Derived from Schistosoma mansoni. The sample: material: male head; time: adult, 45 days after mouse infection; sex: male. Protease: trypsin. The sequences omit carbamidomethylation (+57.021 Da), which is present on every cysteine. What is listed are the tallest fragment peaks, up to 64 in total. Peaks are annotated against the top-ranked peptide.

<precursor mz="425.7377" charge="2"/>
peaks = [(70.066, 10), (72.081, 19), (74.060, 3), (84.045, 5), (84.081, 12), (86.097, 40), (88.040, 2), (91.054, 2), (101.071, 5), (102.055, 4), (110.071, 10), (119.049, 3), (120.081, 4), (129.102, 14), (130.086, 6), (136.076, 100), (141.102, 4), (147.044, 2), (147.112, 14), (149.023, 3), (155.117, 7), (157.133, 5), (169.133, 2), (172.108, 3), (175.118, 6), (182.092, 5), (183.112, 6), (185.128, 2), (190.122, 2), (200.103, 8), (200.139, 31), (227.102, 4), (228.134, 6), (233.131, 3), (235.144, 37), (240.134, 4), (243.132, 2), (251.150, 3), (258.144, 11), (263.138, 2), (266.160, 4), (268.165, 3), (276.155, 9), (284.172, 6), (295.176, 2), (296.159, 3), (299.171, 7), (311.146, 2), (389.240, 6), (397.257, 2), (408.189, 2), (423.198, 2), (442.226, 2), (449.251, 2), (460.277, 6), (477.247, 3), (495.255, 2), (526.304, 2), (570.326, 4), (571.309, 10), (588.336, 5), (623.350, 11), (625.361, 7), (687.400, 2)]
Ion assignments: 72.081: imm(V), 84.045: imm(E-H2O), 84.081: imm(K-NH3), 86.097: imm(L/I), 101.071: imm(Q), 102.055: imm(E), 129.102: y1-H2O, 130.086: y1-NH3, 136.076: imm(Y), 147.112: y1, 157.133: internal AI-CO, 172.108: internal QA-CO, 185.128: internal AI, 200.103: internal QA, 200.139: internal VQ-CO, 228.134: internal VQ, 235.144: a2, 243.132: internal IE, 258.144: y2-H2O, 263.138: b2, 276.155: y2, 299.171: internal VQA, 389.240: y3, 442.226: internal QAIE, 460.277: y4, 570.326: y5-H2O, 571.309: y5-NH3, 588.336: y5, 687.400: y6
Putative peptide: YVQAIEK (99%)
Mods: none; Matched intensity: 74%; Cleavages seen: 6 of 6; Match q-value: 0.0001; Protein: Proteasome subunit alpha type (G4LZ69); Location: 239-245; Taxon: Schistosoma mansoni; Order not fixed by the main ion series: none